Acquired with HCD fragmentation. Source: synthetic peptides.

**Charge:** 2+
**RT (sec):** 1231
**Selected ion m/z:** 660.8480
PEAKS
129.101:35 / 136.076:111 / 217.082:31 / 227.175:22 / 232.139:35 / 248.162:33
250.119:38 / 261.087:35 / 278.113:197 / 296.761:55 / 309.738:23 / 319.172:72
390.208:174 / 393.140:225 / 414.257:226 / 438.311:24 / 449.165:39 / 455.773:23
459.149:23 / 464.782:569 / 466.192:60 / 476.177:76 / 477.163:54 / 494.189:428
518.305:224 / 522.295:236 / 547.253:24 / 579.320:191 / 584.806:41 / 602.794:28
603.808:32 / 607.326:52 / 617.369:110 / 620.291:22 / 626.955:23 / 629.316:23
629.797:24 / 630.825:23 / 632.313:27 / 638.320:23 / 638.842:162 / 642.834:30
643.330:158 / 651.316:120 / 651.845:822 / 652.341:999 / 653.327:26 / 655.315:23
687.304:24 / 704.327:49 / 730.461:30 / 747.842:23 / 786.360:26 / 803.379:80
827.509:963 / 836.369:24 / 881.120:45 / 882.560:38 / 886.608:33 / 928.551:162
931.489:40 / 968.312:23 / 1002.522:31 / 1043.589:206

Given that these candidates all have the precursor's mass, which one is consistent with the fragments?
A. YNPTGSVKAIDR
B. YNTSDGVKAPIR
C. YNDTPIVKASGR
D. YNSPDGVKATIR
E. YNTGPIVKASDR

Final answer: C, YNDTPIVKASGR. Series b and y, matched ions: 4 for A, 5 for B, 20 for C, 4 for D and 4 for E.

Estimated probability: 99%
Peaks accounted for:
y2: 232.139
y3: 319.172
y4: 390.208
y5: 518.305
y6: 617.369
y7: 730.461
y8: 827.509
y8(2+): 414.257
y9: 928.551
y9(2+): 464.782
y10: 1043.589
y10(2+): 522.295
y11(2+): 579.320
b2: 278.113
b3: 393.140
b4: 494.189
b6: 704.327
b7: 803.379
b8: 931.489
b9: 1002.522
y9-18(2+): 455.773
b2-17: 261.087
b4-18: 476.177
b4-17: 477.163
b6-17: 687.304
b7-17: 786.360
a2: 250.119
a4: 466.192
precursor-18(2+): 651.845
precursor-17(2+): 652.341
internal DT: 217.082
Y immonium: 136.076